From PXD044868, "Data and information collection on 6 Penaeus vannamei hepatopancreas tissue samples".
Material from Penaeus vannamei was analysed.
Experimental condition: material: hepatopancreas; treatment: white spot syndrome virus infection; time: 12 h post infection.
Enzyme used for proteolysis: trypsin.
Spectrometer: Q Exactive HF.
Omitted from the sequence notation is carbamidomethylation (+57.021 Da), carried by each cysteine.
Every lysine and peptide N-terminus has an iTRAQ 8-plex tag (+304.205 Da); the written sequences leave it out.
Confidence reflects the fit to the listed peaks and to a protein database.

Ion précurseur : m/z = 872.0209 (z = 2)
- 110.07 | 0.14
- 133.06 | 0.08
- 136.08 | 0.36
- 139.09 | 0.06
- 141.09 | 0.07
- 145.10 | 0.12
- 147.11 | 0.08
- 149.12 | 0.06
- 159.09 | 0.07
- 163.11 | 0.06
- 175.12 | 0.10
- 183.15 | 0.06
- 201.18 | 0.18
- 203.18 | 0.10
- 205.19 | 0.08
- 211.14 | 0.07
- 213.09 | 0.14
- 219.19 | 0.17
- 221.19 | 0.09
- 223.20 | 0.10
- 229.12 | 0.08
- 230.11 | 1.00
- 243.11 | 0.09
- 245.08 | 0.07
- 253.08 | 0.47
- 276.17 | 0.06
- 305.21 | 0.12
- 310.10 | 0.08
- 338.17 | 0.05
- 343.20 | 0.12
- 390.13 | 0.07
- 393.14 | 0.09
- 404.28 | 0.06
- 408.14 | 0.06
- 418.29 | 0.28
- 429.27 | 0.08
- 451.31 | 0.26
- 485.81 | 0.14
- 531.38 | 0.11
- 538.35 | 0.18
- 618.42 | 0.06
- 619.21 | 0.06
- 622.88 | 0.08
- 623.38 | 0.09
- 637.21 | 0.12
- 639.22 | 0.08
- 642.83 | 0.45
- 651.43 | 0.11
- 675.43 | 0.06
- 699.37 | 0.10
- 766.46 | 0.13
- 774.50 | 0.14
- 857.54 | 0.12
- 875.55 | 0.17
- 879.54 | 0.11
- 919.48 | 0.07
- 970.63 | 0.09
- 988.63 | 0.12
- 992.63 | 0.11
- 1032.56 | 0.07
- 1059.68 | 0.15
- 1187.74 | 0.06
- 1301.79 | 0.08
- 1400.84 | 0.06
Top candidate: LLSGVTIAQGGVLPN, 0.99
Theoretical neutral mass: 1742.0245 Da
Explained intensity: 35%
Bond coverage: 13 of 14
Termini: one end was not made by the enzyme
Matched peaks: 133.06 (y1 +N) | 230.11 (y2 +P) | 343.20 (y3 +L) | 418.29 (b1 +L) | 531.38 (b2 +L) | 618.42 (b3 +S) | 675.43 (b4 +G) | 774.50 (b5 +V) | 875.55 (b6 +T) | 988.63 (b7 +I) | 1059.68 (b8 +A) | 1187.74 (b9 +Q) | 1301.79 (b11 +GG) | 1400.84 (b12 +V) | 213.09 (y2-NH3) | 857.54 (b6-H2O) | 970.63 (b7-H2O) | 243.11 (QGG internal)